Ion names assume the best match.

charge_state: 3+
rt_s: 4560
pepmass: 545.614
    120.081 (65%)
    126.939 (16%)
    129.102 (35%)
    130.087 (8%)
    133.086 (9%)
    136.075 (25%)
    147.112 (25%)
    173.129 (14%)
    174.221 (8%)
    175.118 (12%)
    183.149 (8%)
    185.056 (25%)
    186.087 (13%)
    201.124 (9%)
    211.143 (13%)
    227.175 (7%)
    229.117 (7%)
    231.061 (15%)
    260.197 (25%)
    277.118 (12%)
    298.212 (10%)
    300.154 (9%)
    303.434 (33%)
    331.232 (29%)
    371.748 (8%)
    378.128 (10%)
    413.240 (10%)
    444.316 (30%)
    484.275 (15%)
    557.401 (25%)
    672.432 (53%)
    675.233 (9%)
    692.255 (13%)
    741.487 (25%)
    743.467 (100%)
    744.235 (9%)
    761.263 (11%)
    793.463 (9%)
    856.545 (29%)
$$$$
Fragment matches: y1 +K (147.112) | y2 +L (260.197) | y3 +A (331.232) | y4 +L (444.316) | y5 +I (557.401) | y6 +D (672.432) | y7 +A (743.467) | y8 +L (856.545) | b2 +DD (231.061) | b3 +F (378.128) | b6 +ENA (692.255) | y1-H2O (129.102) | y1-NH3 (130.087) | b6-NH3 (675.233) | b7-H2O (761.263) | internal SL-CO (173.129) | internal NA (186.087) | internal SL (201.124) | internal IL (227.175) | internal DI (229.117) | internal FE (277.118) | internal ILA (298.212) | internal LAD (300.154) | internal LADI (413.240) | imm F (120.081)
Possible identities: {"DDFENASLADILALK": 0.99}
PTMs: none
Chemical formula: C72H115N17O26
Measured neutral mass: 1633.820 Da

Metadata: For digestion, trypsin was used. Fragmentation used: HCD.